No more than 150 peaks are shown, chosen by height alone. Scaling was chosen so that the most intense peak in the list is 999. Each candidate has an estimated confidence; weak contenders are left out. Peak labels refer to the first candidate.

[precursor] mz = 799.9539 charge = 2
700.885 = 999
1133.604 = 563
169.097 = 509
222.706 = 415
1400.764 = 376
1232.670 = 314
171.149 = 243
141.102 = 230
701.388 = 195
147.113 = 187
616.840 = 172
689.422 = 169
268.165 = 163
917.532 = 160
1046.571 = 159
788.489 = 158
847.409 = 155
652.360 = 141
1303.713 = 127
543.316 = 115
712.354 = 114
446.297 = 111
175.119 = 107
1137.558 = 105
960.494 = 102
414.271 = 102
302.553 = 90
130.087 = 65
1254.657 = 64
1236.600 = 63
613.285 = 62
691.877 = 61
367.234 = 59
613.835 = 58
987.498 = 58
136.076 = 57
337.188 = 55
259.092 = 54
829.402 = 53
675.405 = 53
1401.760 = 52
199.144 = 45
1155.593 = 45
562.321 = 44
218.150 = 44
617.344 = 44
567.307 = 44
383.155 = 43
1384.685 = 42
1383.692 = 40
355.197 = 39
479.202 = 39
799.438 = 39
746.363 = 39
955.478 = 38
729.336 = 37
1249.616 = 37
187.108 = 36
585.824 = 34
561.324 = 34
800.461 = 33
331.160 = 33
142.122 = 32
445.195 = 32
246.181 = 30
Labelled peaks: [(147.11, "y1 +K"), (246.18, "y2 +V"), (446.30, "y4 +SL"), (561.32, "y5 +D"), (689.42, "y6 +K"), (788.49, "y7 +V"), (917.53, "y8 +E"), (1046.57, "y9 +E"), (1133.60, "y10 +S"), (567.31, "y10++"), (1232.67, "y11 +V"), (616.84, "y11++"), (1303.71, "y12 +A"), (652.36, "y12++"), (1400.76, "y13 +P"), (700.89, "y13++"), (199.14, "b2 +VV"), (367.23, "b4 +PA"), (130.09, "y1-NH3"), (543.32, "y5-H2O"), (691.88, "y13-H2O++"), (171.15, "a2"), (141.10, "int. PA-CO"), (169.10, "int. PA"), (187.11, "int. VS"), (259.09, "int. EE"), (268.17, "int. VPA"), (331.16, "int. KDS"), (355.20, "int. PAVS"), (445.20, "int. VSEE"), (613.29, "int. PAVSEE"), (617.34, "y11++ isotope"), (701.39, "y13++ isotope"), (1401.76, "y13 isotope")]
Proposed peptides:
1) VVPAVSEEVKDSLVK, probability 0.99
Calculated mass: 1597.8927 Da
Precursor error: +0.3 ppm
Cleavages seen: 12 of 14
Protein: Eukaryotic translation initiation factor 2 subunit alpha (KK1_002724, A0A151SNX2)
Protein positions: 177-191
Taxon: Cajanus cajan
Measured neutral mass: 1597.893 Da

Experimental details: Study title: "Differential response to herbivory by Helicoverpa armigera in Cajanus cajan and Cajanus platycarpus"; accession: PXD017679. Sample origin: Cajanus cajan. Sample conditions: material: leaf. Proteolysis was carried out with trypsin. Spectra were acquired on Q Exactive HF.